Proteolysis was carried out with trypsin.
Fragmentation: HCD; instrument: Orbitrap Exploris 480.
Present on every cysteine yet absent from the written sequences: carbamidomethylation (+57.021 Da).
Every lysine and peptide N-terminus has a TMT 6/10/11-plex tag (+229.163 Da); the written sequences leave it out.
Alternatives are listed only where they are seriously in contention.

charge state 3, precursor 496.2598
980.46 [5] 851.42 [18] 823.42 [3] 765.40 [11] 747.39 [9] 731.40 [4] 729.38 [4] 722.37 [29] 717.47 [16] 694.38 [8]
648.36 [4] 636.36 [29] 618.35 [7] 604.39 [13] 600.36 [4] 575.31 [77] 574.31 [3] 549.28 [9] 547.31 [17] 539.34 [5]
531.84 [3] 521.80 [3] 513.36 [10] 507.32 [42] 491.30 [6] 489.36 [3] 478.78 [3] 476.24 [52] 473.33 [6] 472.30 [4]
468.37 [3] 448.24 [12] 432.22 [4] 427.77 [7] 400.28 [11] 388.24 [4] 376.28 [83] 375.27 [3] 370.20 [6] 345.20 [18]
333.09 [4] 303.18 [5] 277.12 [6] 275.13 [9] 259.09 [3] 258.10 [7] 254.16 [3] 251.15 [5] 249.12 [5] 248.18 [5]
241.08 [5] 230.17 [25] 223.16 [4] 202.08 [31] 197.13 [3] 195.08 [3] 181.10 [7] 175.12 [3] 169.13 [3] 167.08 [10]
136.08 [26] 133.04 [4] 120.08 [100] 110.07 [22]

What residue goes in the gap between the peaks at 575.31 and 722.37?
The peaks are 147.06 apart, matching phenylalanine (F) with residue mass 147.07.

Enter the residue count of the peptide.
The peptide has 8 residues.

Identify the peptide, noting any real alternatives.
DMVFEEMK
Chance of being right: 99%

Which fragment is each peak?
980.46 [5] [b6] 851.42 [18] [b5] 823.42 [3] [a5] 765.40 [11] [y4] 747.39 [9] [y4-18] 731.40 [4] [unknown] 729.38 [4] [unknown] 722.37 [29] [b4] 717.47 [16] [unknown] 694.38 [8] [a4]
648.36 [4] [unknown] 636.36 [29] [y3] 618.35 [7] [y3-18] 604.39 [13] [unknown] 600.36 [4] [unknown] 575.31 [77] [b3] 574.31 [3] [unknown] 549.28 [9] [unknown] 547.31 [17] [a3] 539.34 [5] [unknown]
531.84 [3] [unknown] 521.80 [3] [unknown] 513.36 [10] [unknown] 507.32 [42] [y2] 491.30 [6] [unknown] 489.36 [3] [unknown] 478.78 [3] [unknown] 476.24 [52] [b2] 473.33 [6] [unknown] 472.30 [4] [unknown]
468.37 [3] [unknown] 448.24 [12] [a2] 432.22 [4] [unknown] 427.77 [7] [unknown] 400.28 [11] [unknown] 388.24 [4] [unknown] 376.28 [83] [y1] 375.27 [3] [unknown] 370.20 [6] [unknown] 345.20 [18] [b1]
333.09 [4] [unknown] 303.18 [5] [unknown] 277.12 [6] [internal-FE] 275.13 [9] [unknown] 259.09 [3] [internal-EE] 258.10 [7] [unknown] 254.16 [3] [y2^2] 251.15 [5] [unknown] 249.12 [5] [internal-FE-28] 248.18 [5] [unknown]
241.08 [5] [internal-EE-18] 230.17 [25] [intact tag] 223.16 [4] [unknown] 202.08 [31] [unknown] 197.13 [3] [unknown] 195.08 [3] [unknown] 181.10 [7] [unknown] 175.12 [3] [unknown] 169.13 [3] [unknown] 167.08 [10] [unknown]
136.08 [26] [unknown] 133.04 [4] [unknown] 120.08 [100] [imm F] 110.07 [22] [unknown]

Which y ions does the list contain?
y1, y2, y3 and y4.

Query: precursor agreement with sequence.
The error is -2.5 ppm relative to the theoretical m/z of 496.2610.